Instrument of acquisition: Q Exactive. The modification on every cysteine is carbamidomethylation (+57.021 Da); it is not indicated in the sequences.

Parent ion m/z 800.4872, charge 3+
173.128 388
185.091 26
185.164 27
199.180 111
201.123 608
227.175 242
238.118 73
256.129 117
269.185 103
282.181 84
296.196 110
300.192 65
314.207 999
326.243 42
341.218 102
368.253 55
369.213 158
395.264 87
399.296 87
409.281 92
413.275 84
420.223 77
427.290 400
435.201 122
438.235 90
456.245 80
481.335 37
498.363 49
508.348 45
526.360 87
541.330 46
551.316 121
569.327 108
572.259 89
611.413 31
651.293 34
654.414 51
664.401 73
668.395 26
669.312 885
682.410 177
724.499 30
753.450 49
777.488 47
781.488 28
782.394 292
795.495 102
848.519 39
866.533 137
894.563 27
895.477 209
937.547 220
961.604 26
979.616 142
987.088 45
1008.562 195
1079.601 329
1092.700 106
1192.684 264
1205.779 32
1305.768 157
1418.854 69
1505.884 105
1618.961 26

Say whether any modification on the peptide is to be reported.
Negative.

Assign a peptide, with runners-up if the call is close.
1. SLLLVPSALSLLLALLLPHCQK 0.99

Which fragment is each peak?
435.201	y3
572.259	y4
669.312	y5
782.394	y6
895.477	y7
1008.562	y8
1079.601	y9
1192.684	y10
1305.768	y11
1418.854	y12
1505.884	y13
753.450	y13++
1618.961	y14
937.547	y17++
987.088	y18++
201.123	b2
314.207	b3
427.290	b4
526.360	b5
894.563	b9
296.196	b3-H2O
409.281	b4-H2O
508.348	b5-H2O
173.128	a2
399.296	a4
498.363	a5
185.091	PS internal
199.180	LL-CO internal
227.175	LL internal
238.118	PSA-H2O internal
256.129	PSA internal
326.243	LLV internal
369.213	PSAL internal
456.245	PSALS internal
569.327	PSALSL internal

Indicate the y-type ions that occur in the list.
y3, y4, y5, y6, y7, y8, y9, y10, y11, y12, y13, y14, y17 and y18.

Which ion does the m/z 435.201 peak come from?
That peak, m/z 435.201, is y3: the last 3 residues (CQK), charge 1+.

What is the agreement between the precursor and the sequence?
Calculation gives m/z 800.4868, hence an error of +0.5 ppm.